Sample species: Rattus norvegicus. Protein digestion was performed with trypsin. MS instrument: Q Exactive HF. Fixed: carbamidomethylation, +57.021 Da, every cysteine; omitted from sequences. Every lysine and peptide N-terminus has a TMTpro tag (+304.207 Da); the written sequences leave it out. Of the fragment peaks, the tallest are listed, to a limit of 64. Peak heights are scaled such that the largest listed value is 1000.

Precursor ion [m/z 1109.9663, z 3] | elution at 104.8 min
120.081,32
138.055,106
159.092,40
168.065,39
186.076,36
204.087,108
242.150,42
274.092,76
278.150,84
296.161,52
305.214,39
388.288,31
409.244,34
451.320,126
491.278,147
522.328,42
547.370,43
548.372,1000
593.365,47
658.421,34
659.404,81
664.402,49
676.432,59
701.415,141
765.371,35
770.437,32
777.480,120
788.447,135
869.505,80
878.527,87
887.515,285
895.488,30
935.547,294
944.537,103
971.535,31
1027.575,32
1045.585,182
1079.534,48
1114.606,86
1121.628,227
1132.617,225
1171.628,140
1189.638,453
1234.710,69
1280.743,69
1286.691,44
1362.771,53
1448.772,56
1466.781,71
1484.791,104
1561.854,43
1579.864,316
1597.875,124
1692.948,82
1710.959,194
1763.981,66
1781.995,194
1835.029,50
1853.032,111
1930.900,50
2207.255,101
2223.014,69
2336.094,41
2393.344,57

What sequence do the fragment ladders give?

The precursor m/z of 1109.9663 at charge 3+ translates to a neutral mass of 3326.877 Da.

From a start of water plus a proton (19.018), the y ions read from the C-terminal end:
y1 451.320: +432.302 = K(+304.21)
y2 548.372: +97.052 = P
y3 676.432: +128.060 = Q
y4 777.480: +101.048 = T
y5 878.527: +101.047 = T
y6 935.547: +57.020 = G
y7 1121.628: +186.081 = W
y8 1234.710: +113.082 = L/I
y9 1362.771: +128.061 = Q
From: last y ion; to: whole peptide (MH+); difference: 1965.11 = a gap of unknown composition

Reading from the N-terminal end, the b series starts at a proton (1.007):
b(n) 491.278: +490.271 = a gap consistent with W, or A + D, or E + G, after taking off the terminal +304.21
b(n) 701.415: +210.137 = a gap consistent with L/I + P
b(n) 788.447: +87.032 = S
b(n) 887.515: +99.068 = V
b(n) 944.537: +57.022 = G
b(n) 1045.585: +101.048 = T
b(n) 1132.617: +87.032 = S
b(n) 1189.638: +57.021 = G
b(n) 1286.691: +97.053 = P
b(n) 1484.791: +198.100 = a gap consistent with P + T
b(n) 1597.875: +113.084 = L/I
b(n) 1710.959: +113.084 = L/I
b(n) 1781.995: +71.036 = A
b(n) 1853.032: +71.037 = A
b(n) 2207.255: +354.223 = a gap of unknown composition
b(n) 2393.344: +186.089 = W

Joining the ladders at b 1853.032 and y 1362.771: 113.09 = L/I

Putting the steps together: [490.271 Da][210.137 Da]SVGTSGP[198.100 Da]LLAALQLWGTTQPK. This is not a full sequence. Any L could be I.

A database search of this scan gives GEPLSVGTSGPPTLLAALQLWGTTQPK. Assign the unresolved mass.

- [+304.2071]-GE: calculated 490.271, observed 490.271
- PL: calculated 210.137, observed 210.137
- PT: calculated 198.100, observed 198.100
Whole peptide: calculated 3326.874 Da, measured 3326.877.

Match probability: 0.99
Assignments:
imm(W) 159.092
int LQ 242.150
int PPT-H2O 278.150
int PPT 296.161
intact tag 305.214
int PPTL 409.244
y1 451.320
b2 491.278
int PPTLL 522.328
y2 548.372
int PPTLLA 593.365
y3-H2O 658.421
y3-NH3 659.404
y3 676.432
b4 701.415
b5-H2O 770.437
y4 777.480
b5 788.447
b6-H2O 869.505
y5 878.527
b6 887.515
y6 935.547
b7 944.537
b8-H2O 1027.575
b8 1045.585
b9-H2O 1114.606
y7 1121.628
b9 1132.617
b10-H2O 1171.628
b10 1189.638
y8 1234.710
b11 1286.691
y9 1362.771
b13-H2O 1466.781
b13 1484.791
b14-H2O 1579.864
b14 1597.875
b15-H2O 1692.948
b15 1710.959
b16-H2O 1763.981
b16 1781.995
b17-H2O 1835.029
b17 1853.032
b20 2207.255
b21 2393.344